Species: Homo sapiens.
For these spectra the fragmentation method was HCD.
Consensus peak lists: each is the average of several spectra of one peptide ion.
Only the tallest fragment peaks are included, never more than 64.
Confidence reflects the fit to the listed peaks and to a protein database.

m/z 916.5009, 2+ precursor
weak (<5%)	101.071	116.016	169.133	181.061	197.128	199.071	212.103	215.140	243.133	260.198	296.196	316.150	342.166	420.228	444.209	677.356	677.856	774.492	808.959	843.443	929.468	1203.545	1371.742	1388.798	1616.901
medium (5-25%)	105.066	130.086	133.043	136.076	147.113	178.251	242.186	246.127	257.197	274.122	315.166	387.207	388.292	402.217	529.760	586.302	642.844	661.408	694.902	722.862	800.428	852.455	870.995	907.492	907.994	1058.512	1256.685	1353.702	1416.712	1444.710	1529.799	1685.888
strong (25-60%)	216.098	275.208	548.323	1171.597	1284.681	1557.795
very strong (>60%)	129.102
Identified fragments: [(147.11, "y1+ +K"), (275.21, "y2+ +K"), (388.29, "y3+ +L"), (548.32, "y4+ +C[Carbamidomethyl]"), (661.41, "y5+ +I"), (774.49, "y6+ +L"), (1388.80, "y11+"), (694.90, "y11++"), (1616.90, "y13+ +VE"), (808.96, "y13++"), (216.10, "b2+ +SQ"), (315.17, "b3+ +V"), (444.21, "b4+ +E"), (800.43, "b7+ +SLR"), (929.47, "b8+ +E"), (1058.51, "b9+ +E"), (529.76, "b9++"), (1171.60, "b10+ +L"), (586.30, "b10++"), (1284.68, "b11+ +I"), (642.84, "b11++"), (1444.71, "b12+ +C[Carbamidomethyl]"), (722.86, "b12++"), (1557.80, "b13+ +L"), (1685.89, "b14+ +K"), (843.44, "b14++"), (129.10, "y1-H2O+"), (130.09, "y1-NH3+"), (257.20, "y2-H2O+"), (199.07, "b2-NH3+"), (1256.69, "a11+"), (1416.71, "a12+"), (1529.80, "a13+"), (907.49, "parent-H2O++"), (907.99, "parent-NH3++"), (215.14, "internal-EL-CO"), (242.19, "internal-LK"), (243.13, "internal-EL"), (246.13, "internal-IC[Carbamidomethyl]-CO"), (274.12, "internal-IC[Carbamidomethyl]"), (316.15, "internal-VES"), (387.21, "internal-LIC[Carbamidomethyl]"), (402.22, "internal-C[Carbamidomethyl]LK"), (101.07, "Q immonium"), (133.04, "C(cam) immonium")]
Candidate: SQVESLREELIC[Carbamidomethyl]LKK [very strong]
Mods: carbamidomethylation on C12
Chemical formula: C78H138N22O26S
Bonds covered: 11 of 14
Source protein: Keratin, type I cuticular Ha4 (KRT34, O76011)
Protein positions: 178-192
Taxon: Homo sapiens
Stretches of unproven order: S1-Q2, S5-R7